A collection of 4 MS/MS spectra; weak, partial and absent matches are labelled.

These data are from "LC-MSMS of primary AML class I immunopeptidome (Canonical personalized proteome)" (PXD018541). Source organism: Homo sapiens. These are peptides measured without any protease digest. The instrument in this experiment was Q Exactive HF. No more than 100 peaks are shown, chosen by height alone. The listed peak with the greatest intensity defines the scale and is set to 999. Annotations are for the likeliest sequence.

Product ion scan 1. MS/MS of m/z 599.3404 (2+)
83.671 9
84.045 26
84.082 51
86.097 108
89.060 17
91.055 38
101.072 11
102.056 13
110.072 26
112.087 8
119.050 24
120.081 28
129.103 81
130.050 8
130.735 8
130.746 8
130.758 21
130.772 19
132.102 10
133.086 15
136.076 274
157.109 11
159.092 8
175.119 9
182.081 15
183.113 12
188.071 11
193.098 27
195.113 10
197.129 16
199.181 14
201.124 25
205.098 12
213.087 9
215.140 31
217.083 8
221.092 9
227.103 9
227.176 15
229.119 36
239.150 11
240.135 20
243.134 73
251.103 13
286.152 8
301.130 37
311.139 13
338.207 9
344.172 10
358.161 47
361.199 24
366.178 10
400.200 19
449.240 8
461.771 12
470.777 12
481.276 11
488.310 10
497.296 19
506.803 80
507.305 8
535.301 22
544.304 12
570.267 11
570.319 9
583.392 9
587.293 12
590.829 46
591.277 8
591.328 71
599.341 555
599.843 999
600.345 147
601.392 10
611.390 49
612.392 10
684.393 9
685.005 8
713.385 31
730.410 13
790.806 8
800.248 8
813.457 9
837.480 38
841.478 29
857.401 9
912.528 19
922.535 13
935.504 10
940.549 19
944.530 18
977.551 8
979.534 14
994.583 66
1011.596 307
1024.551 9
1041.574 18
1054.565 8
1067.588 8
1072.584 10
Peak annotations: 84.05 Imm-E-H2O; 86.10 Imm-L/I; 102.06 Imm-E; 112.09 Imm-R-NH3; 159.09 Imm-W; 205.10 y1; 286.15 b2; 344.17 y2-NH3; 361.20 y2; 481.28 b4-NH3; 497.30 b8²⁺; 570.27 y4-NH3; 583.39 a5; 587.29 y4; 590.83 precursor-NH3²⁺; 599.34 precursor²⁺; 611.39 b5; 612.39 b5 M+1; 813.46 y6; 837.48 b7; 912.53 y7; 1024.55 y8-NH3; 1041.57 y8
Proposed peptides: {"REVILPERW": "99%"}
Intensity explained: 25%
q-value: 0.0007

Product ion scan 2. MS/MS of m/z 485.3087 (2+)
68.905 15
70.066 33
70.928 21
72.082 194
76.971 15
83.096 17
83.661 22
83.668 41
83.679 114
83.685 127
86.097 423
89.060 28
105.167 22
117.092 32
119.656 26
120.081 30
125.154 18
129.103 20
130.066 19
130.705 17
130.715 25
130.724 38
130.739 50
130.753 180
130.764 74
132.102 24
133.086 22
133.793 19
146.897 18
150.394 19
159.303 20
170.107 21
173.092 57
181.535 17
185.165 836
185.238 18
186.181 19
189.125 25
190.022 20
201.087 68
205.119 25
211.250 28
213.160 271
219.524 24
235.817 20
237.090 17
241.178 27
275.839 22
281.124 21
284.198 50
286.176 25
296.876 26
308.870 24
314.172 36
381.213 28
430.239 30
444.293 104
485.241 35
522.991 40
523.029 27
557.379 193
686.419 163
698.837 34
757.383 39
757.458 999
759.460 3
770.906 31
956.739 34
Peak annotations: 72.08 Imm-V; 86.10 Imm-L/I; 173.09 internal AE-CO; 185.17 a2; 189.13 y2; 201.09 internal AE; 213.16 b2; 284.20 b3; 314.17 internal LAE; 444.29 y4; 557.38 y5; 686.42 y6; 757.46 y7
Proposed peptides: {"VLAELVRLG": "35%", "none of these": "65%"}

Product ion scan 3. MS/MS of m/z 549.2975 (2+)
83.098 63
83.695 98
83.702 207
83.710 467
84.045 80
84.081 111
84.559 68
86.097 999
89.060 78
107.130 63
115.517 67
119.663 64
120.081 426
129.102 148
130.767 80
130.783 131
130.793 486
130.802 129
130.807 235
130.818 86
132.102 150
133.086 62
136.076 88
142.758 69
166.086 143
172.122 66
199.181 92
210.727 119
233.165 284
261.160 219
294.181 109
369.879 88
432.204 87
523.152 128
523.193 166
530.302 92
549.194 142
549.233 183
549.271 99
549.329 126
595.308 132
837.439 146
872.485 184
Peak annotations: 84.05 Imm-E-H2O; 84.08 Imm-K-NH3; 86.10 Imm-L/I; 120.08 Imm-F; 166.09 y1; 233.17 a2; 261.16 b2; 294.18 y2; 595.31 y5; 837.44 y7
Proposed peptides: {"LFIEATEKF": "80%", "none of these": "20%"}

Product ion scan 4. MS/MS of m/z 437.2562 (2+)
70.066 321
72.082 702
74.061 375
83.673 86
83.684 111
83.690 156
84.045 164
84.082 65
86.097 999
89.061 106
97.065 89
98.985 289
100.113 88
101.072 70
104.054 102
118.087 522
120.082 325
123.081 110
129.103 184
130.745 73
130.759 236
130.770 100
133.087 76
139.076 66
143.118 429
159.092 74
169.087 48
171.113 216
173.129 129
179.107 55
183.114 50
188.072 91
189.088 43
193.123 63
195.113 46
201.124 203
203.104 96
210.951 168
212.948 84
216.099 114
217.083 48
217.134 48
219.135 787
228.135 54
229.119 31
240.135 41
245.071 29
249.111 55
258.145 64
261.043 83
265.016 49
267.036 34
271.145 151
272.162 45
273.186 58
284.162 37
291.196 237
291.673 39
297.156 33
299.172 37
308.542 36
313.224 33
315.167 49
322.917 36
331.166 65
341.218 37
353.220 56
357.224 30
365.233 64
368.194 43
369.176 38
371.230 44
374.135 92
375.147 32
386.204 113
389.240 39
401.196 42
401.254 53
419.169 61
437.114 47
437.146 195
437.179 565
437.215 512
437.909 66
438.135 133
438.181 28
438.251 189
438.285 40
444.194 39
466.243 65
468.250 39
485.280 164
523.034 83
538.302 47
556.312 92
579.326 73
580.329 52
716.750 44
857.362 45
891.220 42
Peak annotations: 72.08 Imm-V; 74.06 Imm-T; 84.05 Imm-Q-NH3; 86.10 Imm-L/I; 101.07 Imm-Q; 118.09 y1; 143.12 a2; 171.11 b2; 201.12 y2-H2O; 216.10 internal SQ; 219.14 y2; 228.14 internal QV; 240.14 b3-H2O; 258.15 b3; 272.16 internal AVT; 297.16 internal SQV-H2O; 299.17 internal QVA; 315.17 internal SQV; 368.19 b4-H2O; 369.18 b4-NH3; 371.23 y4-H2O; 386.20 b4; 389.24 y4; 468.25 b5-NH3; 485.28 b5; 538.30 b6-H2O; 556.31 b6
Proposed peptides: {"GLSQVAVTV": "98%"}
Intensity explained: 43%
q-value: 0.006